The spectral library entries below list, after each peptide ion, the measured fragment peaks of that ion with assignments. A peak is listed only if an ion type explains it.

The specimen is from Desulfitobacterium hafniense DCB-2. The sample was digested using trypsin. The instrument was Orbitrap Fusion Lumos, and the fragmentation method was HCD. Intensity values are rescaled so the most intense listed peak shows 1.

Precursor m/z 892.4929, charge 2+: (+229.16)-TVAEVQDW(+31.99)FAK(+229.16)
(230.17, 0.94) [intact tag]
(244.09, 0.06) [QD internal]
(300.16, 0.07) [VAE internal]
(303.23, 0.21) [a1]
(331.22, 0.58) [b1]
(376.28, 0.44) [y1]
(402.29, 0.20) [a2]
(412.28, 0.07) [b2-H2O]
(430.29, 0.44) [b2]
(447.32, 0.36) [y2]
(473.33, 0.07) [a3]
(501.33, 0.44) [b3]
(594.39, 0.47) [y3]
(602.38, 0.23) [a4]
(630.37, 1.00) [b4]
(701.45, 0.09) [a5]
(729.44, 0.36) [b5]
(794.45, 0.12) [y4-H2O]
(812.46, 0.30) [y4]
(857.50, 0.19) [b6]
(883.49, 0.06) [precursor-H2O++]
(927.48, 0.14) [y5]
(972.53, 0.75) [b7]
(1038.52, 0.06) [y6-NH3]
(1055.54, 0.16) [y6]
(1154.61, 0.11) [y7]
(1172.59, 0.07) [b8-H2O]
(1190.60, 0.16) [b8]
(1283.65, 0.08) [y8]
(1337.67, 0.08) [b9]
(1354.69, 0.10) [y9]
Reliability: fairly confident, 90%

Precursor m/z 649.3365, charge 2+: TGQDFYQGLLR
(101.07, 0.38) [immonium Q]
(120.08, 0.93) [immonium F]
(136.08, 1.00) [immonium Y]
(158.09, 0.16) [y1-NH3]
(159.08, 0.30) [b2]
(175.12, 0.74) [y1]
(271.18, 0.20) [y2-NH3]
(287.14, 0.15) [b3]
(458.31, 0.56) [y4]
(569.34, 0.19) [y5-NH3]
(586.37, 0.49) [y5]
(749.44, 0.98) [y6]
(896.51, 0.88) [y7]
(1011.53, 0.75) [y8]
Reliability: confident, 99%

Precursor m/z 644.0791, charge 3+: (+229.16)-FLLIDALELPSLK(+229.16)
(102.06, 0.04) [immonium E]
(157.10, 0.06) [PS-CO internal]
(167.08, 0.04) [PS-H2O internal]
(185.09, 0.05) [PS internal]
(229.12, 0.15) [ID internal]
(230.17, 0.20) [intact tag]
(243.14, 0.08) [LE internal]
(337.23, 0.17) [y4++]
(349.25, 0.03) [a1]
(376.28, 0.31) [y1]
(377.24, 0.10) [b1]
(489.36, 0.30) [y2]
(490.33, 0.21) [b2]
(576.40, 0.30) [y3]
(603.41, 0.47) [b3]
(655.44, 0.04) [y4-H2O]
(673.45, 1.00) [y4]
(716.49, 0.18) [b4]
(786.53, 0.05) [y5]
(831.52, 0.84) [b5]
(902.56, 0.80) [b6]
(915.57, 0.04) [y6]
(1015.65, 0.23) [b7]
(1144.69, 0.23) [b8]
Reliability: confident, 99%

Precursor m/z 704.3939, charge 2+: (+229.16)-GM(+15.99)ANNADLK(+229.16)
(230.17, 0.27) [intact tag]
(259.20, 0.03) [a1]
(287.19, 0.04) [b1]
(370.23, 0.03) [b2-CH4SO]
(376.28, 0.11) [y1]
(441.27, 0.05) [b3-CH4SO]
(489.36, 0.28) [y2]
(555.31, 0.04) [b4-CH4SO]
(604.39, 0.04) [y3]
(669.36, 0.06) [b5-CH4SO]
(672.39, 1.00) [precursor-CH4SO++]
(675.43, 0.03) [y4]
(740.39, 0.03) [b6-CH4SO]
(789.47, 0.05) [y5]
(855.42, 0.26) [b7-CH4SO]
(903.52, 0.04) [y6]
(919.42, 0.03) [b7]
(968.51, 0.05) [b8-CH4SO]
(974.55, 0.07) [y7]
(1057.59, 0.03) [y8-CH4SO]
Reliability: confident, 99%

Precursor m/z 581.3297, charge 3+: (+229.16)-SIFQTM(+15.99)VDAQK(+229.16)
(101.07, 0.10) [immonium Q]
(120.08, 0.27) [immonium F]
(230.17, 0.41) [intact tag]
(249.09, 0.11) [TM(+15.99) internal]
(317.21, 0.23) [b1]
(362.14, 0.06) [M(+15.99)VD internal]
(376.28, 0.71) [y1]
(402.30, 0.17) [a2]
(430.29, 0.85) [b2]
(487.31, 0.17) [y2-NH3]
(504.34, 0.49) [y2]
(549.37, 0.15) [a3]
(558.35, 0.05) [y3-NH3]
(575.38, 0.75) [y3]
(577.36, 1.00) [b3]
(672.39, 0.08) [y4-H2O]
(673.38, 0.06) [y4-NH3]
(677.42, 0.16) [a4]
(690.40, 0.83) [y4]
(705.42, 0.77) [b4]
(778.47, 0.09) [a5]
(788.46, 0.52) [b5-H2O]
(806.47, 0.38) [b5]
(872.51, 0.07) [y6-CH4SO]
(889.50, 0.08) [b6-CH4SO]
(953.50, 0.11) [b6]
Reliability: confident, 99%

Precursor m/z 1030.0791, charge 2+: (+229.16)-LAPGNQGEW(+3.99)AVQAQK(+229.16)
(230.17, 1.00) [intact tag]
(269.13, 0.07) [PGN internal]
(315.26, 0.38) [a1]
(343.26, 0.75) [b1]
(376.28, 0.27) [y1]
(386.30, 0.16) [a2]
(397.19, 0.09) [PGNQ internal]
(414.29, 0.65) [b2]
(504.34, 0.23) [y2]
(575.38, 0.30) [y3]
(583.25, 0.11) [PGNQGE internal]
(682.41, 0.10) [b5]
(685.42, 0.05) [y4-H2O]
(686.41, 0.10) [y4-NH3]
(703.44, 0.30) [y4]
(802.50, 0.20) [y5]
(810.47, 0.08) [b6]
(867.49, 0.05) [b7]
(873.54, 0.15) [y6]
(996.54, 0.09) [b8]
(1046.59, 0.09) [y7-NH3]
(1063.62, 0.10) [y7]
(1186.61, 0.11) [b9]
(1249.68, 0.12) [y9]
(1257.65, 0.11) [b10]
(1356.72, 0.08) [b11]
(1645.86, 0.10) [y13]
Reliability: fairly confident, 90%